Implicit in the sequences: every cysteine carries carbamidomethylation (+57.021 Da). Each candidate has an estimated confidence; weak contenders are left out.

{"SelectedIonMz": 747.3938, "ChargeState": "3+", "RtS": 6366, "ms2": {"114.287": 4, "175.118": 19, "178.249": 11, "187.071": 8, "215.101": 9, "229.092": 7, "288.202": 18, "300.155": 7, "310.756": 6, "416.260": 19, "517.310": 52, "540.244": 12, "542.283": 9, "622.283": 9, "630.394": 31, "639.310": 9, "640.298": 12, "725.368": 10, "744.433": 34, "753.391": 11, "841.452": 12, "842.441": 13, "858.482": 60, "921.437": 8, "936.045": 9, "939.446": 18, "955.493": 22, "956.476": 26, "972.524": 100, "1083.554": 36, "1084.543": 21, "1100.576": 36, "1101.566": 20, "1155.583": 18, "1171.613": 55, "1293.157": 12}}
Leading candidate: VDLNNTIGEIAQNNNLTQLR (high, 99%)
Modified residues: none
Elemental formula: C93H158N30O34
Intensity explained: 79%
Bond coverage: 12 of 19
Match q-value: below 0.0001
Protein: 2,3-bisphosphoglycerate-independent phosphoglycerate mutase (gpmI, P64269)
Position in protein: 305-324
Protein's organism: Staphylococcus aureus
Neutral mass: 2239.160 Da
Peak annotations: 972.52 -> y8, 858.48 -> y7, 1171.61 -> y10, 517.31 -> y4, 1083.55 -> y9-NH3, 1100.58 -> y9, 744.43 -> y6, 630.39 -> y5, 956.48 -> b9, 955.49 -> y8-NH3, 416.26 -> y3, 175.12 -> y1, 939.45 -> b9-NH3, 288.20 -> y2, 640.30 -> b6-NH3, 841.45 -> y7-NH3, 639.31 -> b6-H2O, 215.10 -> b2, 542.28 -> y9-NH3^2, 187.07 -> int GE, 300.16 -> int IGE, 229.09 -> int NN

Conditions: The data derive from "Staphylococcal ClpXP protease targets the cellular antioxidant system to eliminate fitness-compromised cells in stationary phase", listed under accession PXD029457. The sample was obtained from Staphylococcus aureus. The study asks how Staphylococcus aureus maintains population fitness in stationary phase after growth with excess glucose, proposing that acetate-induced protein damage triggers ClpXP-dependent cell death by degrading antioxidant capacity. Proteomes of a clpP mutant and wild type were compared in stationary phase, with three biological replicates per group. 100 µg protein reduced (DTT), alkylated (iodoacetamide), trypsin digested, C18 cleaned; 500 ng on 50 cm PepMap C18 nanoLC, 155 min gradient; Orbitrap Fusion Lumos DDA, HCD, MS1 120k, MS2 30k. The peptides come from proteins digested with trypsin. Instrument | Orbitrap Fusion Lumos.